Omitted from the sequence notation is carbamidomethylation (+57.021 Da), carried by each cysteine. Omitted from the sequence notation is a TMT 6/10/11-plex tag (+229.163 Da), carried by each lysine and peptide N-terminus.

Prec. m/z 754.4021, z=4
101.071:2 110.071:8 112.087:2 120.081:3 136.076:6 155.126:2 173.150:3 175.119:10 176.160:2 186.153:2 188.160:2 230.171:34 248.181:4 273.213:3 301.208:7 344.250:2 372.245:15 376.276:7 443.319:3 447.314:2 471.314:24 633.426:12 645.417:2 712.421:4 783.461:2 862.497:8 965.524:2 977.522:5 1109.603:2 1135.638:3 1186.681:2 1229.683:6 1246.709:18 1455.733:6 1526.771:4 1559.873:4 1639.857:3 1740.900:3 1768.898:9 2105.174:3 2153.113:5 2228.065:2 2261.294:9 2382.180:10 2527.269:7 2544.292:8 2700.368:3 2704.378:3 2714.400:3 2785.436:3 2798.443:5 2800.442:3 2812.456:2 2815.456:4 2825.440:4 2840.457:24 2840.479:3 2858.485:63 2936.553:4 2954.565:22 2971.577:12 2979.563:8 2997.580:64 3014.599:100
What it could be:
  AAVPSGASTGIYEALELRDNDKTR + a sodium ion in place of a proton (+21.982 Da) (site open) (90%)
Organism: Homo sapiens | Neutral mass: 3013.579 Da
Matched peaks: 175.119 is y1, 633.426 is y3, 862.497 is y5, 977.522 is y6, 1246.709 is y8, 1559.873 is y11, 2544.292 is y21, 2714.400 is y23, 301.208 is b1, 372.245 is b2, 471.314 is b3, 712.421 is b6, 783.461 is b7, 1455.733 is b13, 1526.771 is b14, 1639.857 is b15, 1768.898 is b16, 2153.113 is b19, 2382.180 is b21, 2840.479 is b23, 1229.683 is y8-NH3, 2527.269 is y21-NH3, 273.213 is a1, 344.250 is a2, 443.319 is a3, 1740.900 is a16, 3014.599 is precursor, 112.087 is imm R-NH3, 136.076 is imm Y, 230.171 is tag ion

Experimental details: This one is from Homo sapiens. The sample: strain: iPSC line with NKX2-1 GFP and SFTPC tdTomato reporters; material: iPSC-derived alveolar epithelial type 2 cells; genotype: doxycycline-inducible KRAS G12D in AAVS1; extract: whole proteome; tmt mix: doxycycline vs vehicle. The digestion used trypsin. Mass spectrometer used: Q Exactive HF-X. Fragment peaks have been charge-reduced to 1+ wherever their charge could be determined.